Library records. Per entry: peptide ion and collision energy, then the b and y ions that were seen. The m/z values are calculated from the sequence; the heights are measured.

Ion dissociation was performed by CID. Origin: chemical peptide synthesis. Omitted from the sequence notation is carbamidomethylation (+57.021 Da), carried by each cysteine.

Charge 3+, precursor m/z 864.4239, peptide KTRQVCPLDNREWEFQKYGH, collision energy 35
[307.19, 1] "b5²⁺"; [316.66, 1] "y5²⁺"; [376.16, 10] "y3"
[386.25, 3] "b3"; [387.21, 1] "b6²⁺"; [390.20, 1] "y6²⁺"
[435.73, 1] "b7²⁺"; [504.26, 5] "y4"; [514.31, 1] "b4"
[549.79, 5] "b9²⁺"; [612.28, 1] "y9²⁺"; [613.38, 3] "b5"
[632.32, 5] "y5"; [684.86, 3] "b11²⁺"; [690.33, 2] "y10²⁺"
[747.35, 100] "y11²⁺"; [749.38, 16] "b12²⁺"; [773.41, 1] "b6"
[779.38, 11] "y6"; [804.86, 3] "y12²⁺"; [842.42, 11] "b13²⁺"
[870.46, 1] "b7"; [906.94, 38] "b14²⁺"; [908.43, 7] "y7"
[909.93, 3] "y14²⁺"; [980.48, 17] "b15²⁺"; [983.55, 2] "b8"
[1039.48, 2] "y16²⁺"; [1044.51, 40] "b16²⁺"; [1094.51, 9] "y8"
[1098.57, 97] "b9"; [1103.51, 4] "y17²⁺"; [1108.56, 67] "b17²⁺"
[1181.56, 29] "y18²⁺"; [1190.09, 29] "b18²⁺"; [1212.62, 1] "b10"
[1218.60, 62] "b19²⁺"; [1223.55, 3] "y9"; [1232.08, 1] "y19²⁺"
[1368.72, 1] "b11"; [1379.65, 1] "y10"; [1493.69, 1] "y11"
[1497.76, 1] "b12"; [1608.72, 1] "y12"; [1721.80, 1] "y13"
[1812.88, 1] "b14"; [1818.86, 1] "y14"

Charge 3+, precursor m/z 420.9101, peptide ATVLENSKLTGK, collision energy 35
[147.11, 1] "y1"; [173.09, 14] "b2"; [204.13, 1] "y2"
[272.16, 1] "b3"; [305.18, 1] "y3"; [317.20, 1] "y6²⁺"
[374.22, 2] "y7²⁺"; [385.24, 3] "b4"; [418.27, 1] "y4"
[422.23, 1] "b8²⁺"; [438.74, 13] "y8²⁺"; [478.77, 1] "b9²⁺"
[495.28, 39] "y9²⁺"; [514.29, 1] "b5"; [529.30, 1] "b10²⁺"
[544.82, 100] "y10²⁺"; [557.81, 1] "b11²⁺"; [595.34, 6] "y11²⁺"
[628.33, 1] "b6"; [633.39, 1] "y6"; [715.36, 1] "b7"
[747.44, 1] "y7"; [843.46, 1] "b8"; [876.48, 1] "y8"
[989.56, 1] "y9"

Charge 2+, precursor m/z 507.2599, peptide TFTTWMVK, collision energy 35
[147.11, 1] "y1"; [246.18, 2] "y2"; [249.12, 28] "b2"
[282.15, 1] "y4²⁺"; [332.68, 1] "y5²⁺"; [350.17, 2] "b3"
[377.22, 2] "y3"; [383.20, 1] "y6²⁺"; [451.22, 1] "b4"
[456.74, 2] "y7²⁺"; [563.30, 3] "y4"; [637.30, 1] "b5"
[664.35, 9] "y5"; [765.40, 100] "y6"; [768.34, 1] "b6"
[867.41, 4] "b7"; [912.46, 1] "y7"

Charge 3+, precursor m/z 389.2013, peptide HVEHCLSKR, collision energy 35
[119.07, 1] "b2²⁺"; [152.11, 1] "y2²⁺"; [175.12, 41] "y1"
[237.13, 17] "b2"; [252.12, 12] "b4²⁺"; [252.17, 12] "y4²⁺"
[303.21, 9] "y2"; [332.14, 100] "b5²⁺"; [332.18, 100] "y5²⁺"
[366.18, 18] "b3"; [400.71, 24] "y6²⁺"; [432.20, 9] "b7²⁺"
[465.23, 37] "y7²⁺"; [496.24, 15] "b8²⁺"; [503.24, 54] "b4"
[503.33, 54] "y4"; [514.77, 53] "y8²⁺"; [663.27, 22] "b5"
[663.36, 22] "y5"; [776.35, 2] "b6"; [800.42, 1] "y6"
[863.38, 1] "b7"